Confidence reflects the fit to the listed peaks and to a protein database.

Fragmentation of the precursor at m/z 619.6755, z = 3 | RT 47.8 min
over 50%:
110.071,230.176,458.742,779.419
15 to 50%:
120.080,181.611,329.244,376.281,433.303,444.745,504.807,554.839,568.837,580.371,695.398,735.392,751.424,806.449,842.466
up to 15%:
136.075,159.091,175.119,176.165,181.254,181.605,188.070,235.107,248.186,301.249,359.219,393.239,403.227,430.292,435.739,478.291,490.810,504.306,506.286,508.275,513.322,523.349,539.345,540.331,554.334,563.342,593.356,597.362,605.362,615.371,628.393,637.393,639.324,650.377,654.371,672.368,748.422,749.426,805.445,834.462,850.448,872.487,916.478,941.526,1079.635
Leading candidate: [TMT6plex]-VTYGEHVFDFGK[TMT6plex] 0.99
PTMs: a TMT 6/10/11-plex tag on the N-terminus and a TMT 6/10/11-plex tag on K12
Elemental formula: C82[13C]8H131N17[15N]2O23
Calculated monoisotopic mass: 1855.9874 Da
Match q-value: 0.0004
Protein match: Lysine--tRNA ligase, heat inducible (lysU, P0A8N6)
Protein positions: 311-322
Observed mass: 1856.005 Da
Order not fixed by the main ion series: none
Assigned peaks: 376.281 -> y1, 433.303 -> y2, 580.371 -> y3, 695.398 -> y4, 842.466 -> y5, 941.526 -> y6, 329.244 -> b1, 430.292 -> b2, 593.356 -> b3, 650.377 -> b4, 779.419 -> b5, 916.478 -> b6, 458.742 -> b6^2+, 508.275 -> b7^2+, 639.324 -> b9^2+, 563.342 -> y3-NH3, 301.249 -> a1, 751.424 -> a5, 110.071 -> immonium H, 120.080 -> immonium F, 136.075 -> immonium Y

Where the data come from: Species of origin: Escherichia coli. Sample conditions: strain: DH5-alpha; material: cell lysate digest; medium: LB broth. Proteins were proteolysed with trypsin. Data were collected with HCD fragmentation on Orbitrap Fusion.